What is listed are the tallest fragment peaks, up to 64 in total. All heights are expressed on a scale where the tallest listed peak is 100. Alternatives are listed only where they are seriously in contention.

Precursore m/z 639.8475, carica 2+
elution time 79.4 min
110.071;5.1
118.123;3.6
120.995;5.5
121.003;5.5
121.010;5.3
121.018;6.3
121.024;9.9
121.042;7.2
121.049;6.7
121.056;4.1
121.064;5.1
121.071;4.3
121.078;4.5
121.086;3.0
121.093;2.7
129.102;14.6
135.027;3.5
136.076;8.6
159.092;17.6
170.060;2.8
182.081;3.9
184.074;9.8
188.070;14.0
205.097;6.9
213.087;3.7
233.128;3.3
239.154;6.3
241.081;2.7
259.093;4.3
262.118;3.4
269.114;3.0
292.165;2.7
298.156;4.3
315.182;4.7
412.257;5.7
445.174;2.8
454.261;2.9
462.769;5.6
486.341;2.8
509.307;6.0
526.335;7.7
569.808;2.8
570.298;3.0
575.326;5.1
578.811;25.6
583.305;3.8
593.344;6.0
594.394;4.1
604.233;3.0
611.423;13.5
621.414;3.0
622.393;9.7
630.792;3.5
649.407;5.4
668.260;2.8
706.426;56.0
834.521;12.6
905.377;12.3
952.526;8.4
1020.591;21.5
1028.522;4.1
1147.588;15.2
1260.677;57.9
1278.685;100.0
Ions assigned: 486.341: y4; 649.407: y5 +Y; 706.426: y6 +G; 834.521: y7 +K; 575.326: y9(2+) +EW; 259.093: b2 +EE; 445.174: b3 +W; 1147.588: b9; 241.081: b2-18; 1278.685: prec; 136.076: immonium Y; 159.092: immonium W
Putative IDs: {"EEWKGYVVRI": 0.99}
PTMs: none
Theoretical neutral mass: 1277.6768 Da
Cleavages seen: 7 of 9
Source protein: Small ribosomal subunit protein eS6 (RPS6, P62753)
Species: Homo sapiens
Precursor neutral mass: 1277.680 Da

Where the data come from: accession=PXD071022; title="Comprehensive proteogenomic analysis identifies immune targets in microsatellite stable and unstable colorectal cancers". The sample analysed here came from Homo sapiens. Sample conditions: material: primary tumor tissue (sigmoid colon); clinical group: colon adenocarcinoma; extract: HLA class I peptides (W6/32 immunoprecipitation). Data were acquired on peptides that had not been treated with a protease. Data acquired on Orbitrap Ascend.